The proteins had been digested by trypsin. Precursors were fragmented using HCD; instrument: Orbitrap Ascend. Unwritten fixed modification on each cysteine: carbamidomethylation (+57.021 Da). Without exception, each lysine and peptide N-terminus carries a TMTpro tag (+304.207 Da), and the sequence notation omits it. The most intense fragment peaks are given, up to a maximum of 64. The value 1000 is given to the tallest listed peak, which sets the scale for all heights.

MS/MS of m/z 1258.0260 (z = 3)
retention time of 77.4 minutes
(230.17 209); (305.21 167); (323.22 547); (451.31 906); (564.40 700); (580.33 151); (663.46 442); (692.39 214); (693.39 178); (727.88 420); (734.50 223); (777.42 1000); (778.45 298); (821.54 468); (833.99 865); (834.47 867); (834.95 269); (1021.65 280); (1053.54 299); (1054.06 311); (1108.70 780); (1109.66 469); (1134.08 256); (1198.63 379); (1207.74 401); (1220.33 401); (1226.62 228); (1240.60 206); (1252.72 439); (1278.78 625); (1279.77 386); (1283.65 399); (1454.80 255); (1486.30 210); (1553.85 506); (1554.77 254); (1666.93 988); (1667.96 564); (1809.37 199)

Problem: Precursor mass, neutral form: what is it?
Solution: 3771.056 Da, which is the difference m/z − 1.00728 multiplied by 3.

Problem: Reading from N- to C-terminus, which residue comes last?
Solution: Lysine (K)

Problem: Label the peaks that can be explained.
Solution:
- y1 +K, 451.31
- y2 +I, 564.40
- y3 +V, 663.46
- y4 +A, 734.50
- y5 +S, 821.54
- y7 +SL, 1021.65
- y8 +S, 1108.70
- y9 +V, 1207.74
- y10 +A, 1278.78
- b7(2+), 692.39
- b8 +A, 1454.80
- b8(2+), 727.88
- b9 +V, 1553.85
- b9(2+), 777.42
- b10 +L, 1666.93
- b15(2+), 1134.08
- whole tag, 305.21

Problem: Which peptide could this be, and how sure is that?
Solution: KGEQMNSAVLPEMENQVAVSSLSAVIK (almost certain)

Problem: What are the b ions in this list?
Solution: b7, b8, b9, b10 and b15.

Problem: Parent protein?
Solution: DNA mismatch repair protein Msh2 (MSH2, P43246, Homo sapiens), residues 249 to 275.

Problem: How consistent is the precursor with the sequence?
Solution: The calculated m/z is 1258.0317, so the error is -4.5 ppm.